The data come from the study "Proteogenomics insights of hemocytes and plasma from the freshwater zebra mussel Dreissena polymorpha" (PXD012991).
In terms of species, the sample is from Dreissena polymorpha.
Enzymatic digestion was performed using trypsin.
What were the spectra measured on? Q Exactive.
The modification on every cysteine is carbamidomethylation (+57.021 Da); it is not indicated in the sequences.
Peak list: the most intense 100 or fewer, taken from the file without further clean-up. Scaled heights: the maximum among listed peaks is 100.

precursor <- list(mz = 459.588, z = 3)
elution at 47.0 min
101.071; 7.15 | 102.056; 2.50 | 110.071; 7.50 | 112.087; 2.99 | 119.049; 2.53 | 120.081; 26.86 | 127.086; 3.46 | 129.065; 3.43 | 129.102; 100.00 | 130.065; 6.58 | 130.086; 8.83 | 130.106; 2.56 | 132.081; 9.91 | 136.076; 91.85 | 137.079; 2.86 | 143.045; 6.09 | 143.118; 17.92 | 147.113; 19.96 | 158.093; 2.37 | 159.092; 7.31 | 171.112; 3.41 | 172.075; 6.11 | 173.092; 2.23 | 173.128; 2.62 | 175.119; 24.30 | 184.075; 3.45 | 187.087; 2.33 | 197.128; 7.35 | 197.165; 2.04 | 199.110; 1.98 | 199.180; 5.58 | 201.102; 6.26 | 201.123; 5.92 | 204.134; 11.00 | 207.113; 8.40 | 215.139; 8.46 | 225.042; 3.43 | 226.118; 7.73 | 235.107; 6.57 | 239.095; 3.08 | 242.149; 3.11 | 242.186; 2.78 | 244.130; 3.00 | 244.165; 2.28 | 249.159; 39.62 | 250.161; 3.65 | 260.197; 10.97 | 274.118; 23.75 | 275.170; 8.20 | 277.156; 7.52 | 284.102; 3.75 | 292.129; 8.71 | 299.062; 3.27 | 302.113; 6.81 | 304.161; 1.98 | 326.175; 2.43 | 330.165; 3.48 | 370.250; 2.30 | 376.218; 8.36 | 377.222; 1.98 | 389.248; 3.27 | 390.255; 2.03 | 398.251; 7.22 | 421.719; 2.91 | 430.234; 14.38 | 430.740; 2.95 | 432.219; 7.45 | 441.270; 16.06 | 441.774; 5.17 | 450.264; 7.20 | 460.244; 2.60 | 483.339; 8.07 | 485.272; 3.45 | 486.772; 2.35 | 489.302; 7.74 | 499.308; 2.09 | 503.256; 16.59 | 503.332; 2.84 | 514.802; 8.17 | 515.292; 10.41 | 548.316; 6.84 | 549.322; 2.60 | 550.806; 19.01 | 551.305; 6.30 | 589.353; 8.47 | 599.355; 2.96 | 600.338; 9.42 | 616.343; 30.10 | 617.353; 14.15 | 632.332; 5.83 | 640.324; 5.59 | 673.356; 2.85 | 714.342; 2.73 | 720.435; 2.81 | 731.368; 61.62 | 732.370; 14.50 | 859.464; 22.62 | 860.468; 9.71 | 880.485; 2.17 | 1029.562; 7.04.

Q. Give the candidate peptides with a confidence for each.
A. LYAGLKDLAQER
Match probability: 99%

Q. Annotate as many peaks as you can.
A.
m/z 175.119: y1 +R
m/z 304.161: y2 +E
m/z 432.219: y3 +Q
m/z 503.256: y4 +A
m/z 616.343: y5 +L
m/z 731.368: y6 +D
m/z 859.464: y7 +K
m/z 430.234: y7²⁺
m/z 486.772: y8²⁺ +L
m/z 1029.562: y9 +G
m/z 515.292: y9²⁺
m/z 550.806: y10²⁺ +A
m/z 632.332: y11²⁺ +Y
m/z 277.156: b2 +LY
m/z 158.093: y1-NH3
m/z 714.342: y6-NH3
m/z 421.719: y7-NH3²⁺
m/z 249.159: a2
m/z 129.065: internal-AG
m/z 143.118: internal-GL-CO
m/z 171.112: internal-GL
m/z 207.113: internal-YA-CO
m/z 235.107: internal-YA
m/z 242.149: internal-AGL
m/z 242.186: internal-LK
m/z 244.130: internal-KD
m/z 292.129: internal-YAG
m/z 101.071: imm(Q)
m/z 102.056: imm(E)
m/z 112.087: imm(R-NH3)
m/z 136.076: imm(Y)
m/z 137.079: imm(Y) iso1
m/z 250.161: a2 iso1
m/z 430.740: y7²⁺ iso1
m/z 551.305: y10²⁺ iso1
m/z 732.370: y6 iso1
m/z 860.468: y7 iso1

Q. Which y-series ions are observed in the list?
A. y1, y2, y3, y4, y5, y6, y7, y8, y9, y10 and y11.

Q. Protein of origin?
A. Uncharacterized protein (DPMN_109506, A0A9D4KAP8), residues 115 to 126; the same sequence is also encoded elsewhere (other genes: 1).

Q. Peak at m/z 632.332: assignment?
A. m/z 632.332 = y11²⁺; the last 11 residues (YAGLKDLAQER), charge 2+.

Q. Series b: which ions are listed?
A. b2.